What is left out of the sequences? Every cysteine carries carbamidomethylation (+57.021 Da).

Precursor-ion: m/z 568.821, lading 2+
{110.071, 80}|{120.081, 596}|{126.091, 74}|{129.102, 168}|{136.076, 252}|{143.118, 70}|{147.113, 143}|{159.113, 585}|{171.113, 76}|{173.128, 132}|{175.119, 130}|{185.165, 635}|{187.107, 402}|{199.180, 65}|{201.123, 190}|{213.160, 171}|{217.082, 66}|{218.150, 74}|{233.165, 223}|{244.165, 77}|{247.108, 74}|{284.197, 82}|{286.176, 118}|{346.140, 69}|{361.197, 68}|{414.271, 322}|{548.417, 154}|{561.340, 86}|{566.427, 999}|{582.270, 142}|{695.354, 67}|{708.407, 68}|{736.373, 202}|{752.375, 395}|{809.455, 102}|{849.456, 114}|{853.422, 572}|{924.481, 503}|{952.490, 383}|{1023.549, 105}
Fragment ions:
147.113,y1
218.150,y2
414.271,y4
561.340,y5
708.407,y6
809.455,y7
924.481,y8
213.160,b2
129.102,y1-H2O
201.123,y2-NH3
185.165,a2
120.081,imm F
Interpretation: VIDTFFPVAK, 0.50; or VLDTFFPVAK, 0.50
I/L variants: identical fragment masses.

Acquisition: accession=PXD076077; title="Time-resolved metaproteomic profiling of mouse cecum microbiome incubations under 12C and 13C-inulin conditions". Peptides were produced with trypsin as the protease. Acquisition details: instrument Orbitrap Fusion, fragmentation HCD.